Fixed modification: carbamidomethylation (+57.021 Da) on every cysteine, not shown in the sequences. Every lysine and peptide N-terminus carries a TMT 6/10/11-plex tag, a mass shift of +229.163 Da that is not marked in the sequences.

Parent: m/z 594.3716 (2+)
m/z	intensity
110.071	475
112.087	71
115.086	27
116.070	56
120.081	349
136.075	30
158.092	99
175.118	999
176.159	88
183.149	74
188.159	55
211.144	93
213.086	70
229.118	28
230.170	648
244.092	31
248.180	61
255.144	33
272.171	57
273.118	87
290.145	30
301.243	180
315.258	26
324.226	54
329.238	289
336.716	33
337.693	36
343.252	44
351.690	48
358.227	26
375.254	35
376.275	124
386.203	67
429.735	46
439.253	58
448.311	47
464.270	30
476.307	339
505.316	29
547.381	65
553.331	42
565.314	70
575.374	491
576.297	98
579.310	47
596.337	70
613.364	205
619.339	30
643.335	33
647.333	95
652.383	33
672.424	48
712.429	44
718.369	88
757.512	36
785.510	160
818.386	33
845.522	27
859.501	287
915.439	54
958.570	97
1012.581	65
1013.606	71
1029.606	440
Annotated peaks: [(175.12, "y1"), (290.15, "y2"), (613.36, "y5"), (712.43, "y6"), (859.50, "y7"), (329.24, "b1"), (476.31, "b2"), (575.37, "b3"), (672.42, "b4"), (785.51, "b5"), (158.09, "y1-NH3"), (273.12, "y2-NH3"), (386.20, "y3-NH3"), (596.34, "y5-NH3"), (301.24, "a1"), (448.31, "a2"), (547.38, "a3"), (757.51, "a5"), (183.15, "internal PI-CO"), (211.14, "internal PI"), (229.12, "internal LD"), (324.23, "internal PIL"), (439.25, "internal PILD"), (112.09, "imm. R-NH3"), (120.08, "imm. F"), (230.17, "cleaved tag")]
Candidate: VFVPILDR
Reliability: 0.99
Mass error: +0.8 ppm | Share of listed intensity explained: 64% | From protein: Uncharacterized protein (NEMVEDRAFT_v1g238912, A7RKC9) | Residues: 2495-2502 | Observed mass: 1186.729 Da | Order taken from the database: none

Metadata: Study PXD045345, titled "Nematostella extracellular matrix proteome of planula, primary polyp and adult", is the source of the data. The sample was sourced from Nematostella vectensis. The sample: material: decellularized mesoglea (extracellular matrix). The protease used was trypsin. Instrument: Q Exactive.